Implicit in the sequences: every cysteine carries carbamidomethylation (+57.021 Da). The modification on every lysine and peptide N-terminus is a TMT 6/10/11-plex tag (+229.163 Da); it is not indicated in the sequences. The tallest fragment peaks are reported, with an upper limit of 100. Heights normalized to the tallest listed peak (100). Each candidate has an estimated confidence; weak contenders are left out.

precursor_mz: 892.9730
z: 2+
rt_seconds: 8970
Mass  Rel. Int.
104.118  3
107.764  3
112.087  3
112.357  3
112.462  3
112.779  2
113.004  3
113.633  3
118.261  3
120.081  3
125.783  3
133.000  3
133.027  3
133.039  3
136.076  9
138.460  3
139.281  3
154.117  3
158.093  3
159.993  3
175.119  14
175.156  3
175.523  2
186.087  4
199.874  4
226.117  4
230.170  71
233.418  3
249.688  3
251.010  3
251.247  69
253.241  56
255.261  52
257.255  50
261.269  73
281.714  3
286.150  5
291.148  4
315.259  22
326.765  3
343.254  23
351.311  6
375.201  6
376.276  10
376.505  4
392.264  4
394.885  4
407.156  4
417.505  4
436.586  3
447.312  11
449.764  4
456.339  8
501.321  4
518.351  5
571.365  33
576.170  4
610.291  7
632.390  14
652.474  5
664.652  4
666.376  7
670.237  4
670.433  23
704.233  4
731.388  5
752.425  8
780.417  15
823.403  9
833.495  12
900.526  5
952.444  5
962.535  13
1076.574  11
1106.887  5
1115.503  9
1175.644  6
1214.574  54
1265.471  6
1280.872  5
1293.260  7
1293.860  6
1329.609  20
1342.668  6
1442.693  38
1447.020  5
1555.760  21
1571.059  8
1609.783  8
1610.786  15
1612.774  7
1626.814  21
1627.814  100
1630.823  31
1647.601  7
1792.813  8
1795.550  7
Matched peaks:
m/z 175.12: y1 +R
m/z 610.29: y5
m/z 823.40: y7 +NV
m/z 952.44: y8 +E
m/z 1115.50: y9 +Y
m/z 1214.57: y10 +V
m/z 1329.61: y11 +D
m/z 1442.69: y12 +I
m/z 343.25: b1 +I
m/z 456.34: b2 +I
m/z 571.37: b3 +D
m/z 670.43: b4 +V
m/z 833.50: b5 +Y
m/z 962.54: b6 +E
m/z 1076.57: b7 +N
m/z 1175.64: b8 +V
m/z 158.09: y1-NH3
m/z 286.15: y2-NH3
m/z 315.26: a1
m/z 407.16: int(YEN)
m/z 112.09: immonium R-NH3
m/z 136.08: immonium Y
m/z 230.17: cleaved tag
Match: IIDVYENVYSGQR
Probability: 99%
Modifications: only the fixed ones | Molecular formula: C77[13C]4H126N19[15N]O25 | Theoretical neutral mass: 1783.9308 Da | From protein: non-specific serine/threonine protein kinase (MGAL_10B001081, A0A8B6HD03) | Protein positions: 79-91 | Organism: Mytilus galloprovincialis | Neutral mass: 1783.931 Da | Residues the ladder does not order: Y9-Q12

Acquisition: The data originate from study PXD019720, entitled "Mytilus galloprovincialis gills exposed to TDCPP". Origin (species): Mytilus galloprovincialis. Proteolysis was carried out with trypsin. Data acquired on LTQ Orbitrap Elite.